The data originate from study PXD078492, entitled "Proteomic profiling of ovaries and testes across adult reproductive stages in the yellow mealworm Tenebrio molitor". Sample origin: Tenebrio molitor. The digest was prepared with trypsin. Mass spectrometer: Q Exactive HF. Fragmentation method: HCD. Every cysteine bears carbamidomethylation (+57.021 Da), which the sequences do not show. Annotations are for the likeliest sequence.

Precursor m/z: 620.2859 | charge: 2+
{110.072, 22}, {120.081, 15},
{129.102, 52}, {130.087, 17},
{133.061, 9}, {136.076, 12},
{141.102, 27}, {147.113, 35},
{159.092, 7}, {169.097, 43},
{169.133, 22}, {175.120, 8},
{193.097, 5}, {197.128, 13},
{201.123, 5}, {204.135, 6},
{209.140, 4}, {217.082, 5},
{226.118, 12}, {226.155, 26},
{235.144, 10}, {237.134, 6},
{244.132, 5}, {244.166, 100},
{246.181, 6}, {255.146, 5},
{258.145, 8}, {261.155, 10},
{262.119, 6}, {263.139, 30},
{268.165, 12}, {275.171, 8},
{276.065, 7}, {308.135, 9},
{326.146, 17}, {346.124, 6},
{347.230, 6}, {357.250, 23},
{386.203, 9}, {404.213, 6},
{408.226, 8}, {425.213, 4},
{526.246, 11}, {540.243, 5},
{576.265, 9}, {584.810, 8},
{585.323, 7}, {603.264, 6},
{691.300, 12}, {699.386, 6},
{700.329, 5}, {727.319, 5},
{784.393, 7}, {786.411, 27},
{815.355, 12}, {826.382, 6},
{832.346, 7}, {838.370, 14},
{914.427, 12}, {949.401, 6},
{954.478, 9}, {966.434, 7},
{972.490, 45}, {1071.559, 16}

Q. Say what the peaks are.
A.
mz,ion
110.07,H immonium
120.08,F immonium
129.10,y1-H2O
130.09,y1-NH3
136.08,Y immonium
147.11,y1
244.13,y2-NH3
261.16,y2
308.14,b3-H2O
326.15,b3
408.23,y3
425.21,b4
526.25,y8^2
540.24,b5
700.33,y5
815.36,y6
832.35,b7
914.43,y7

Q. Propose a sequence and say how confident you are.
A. TSHVDYEFNK (high)

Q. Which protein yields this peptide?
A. C1 family cathepsin L11 (GEV33_011899, A0A0B5IZ56), residues 242 to 251.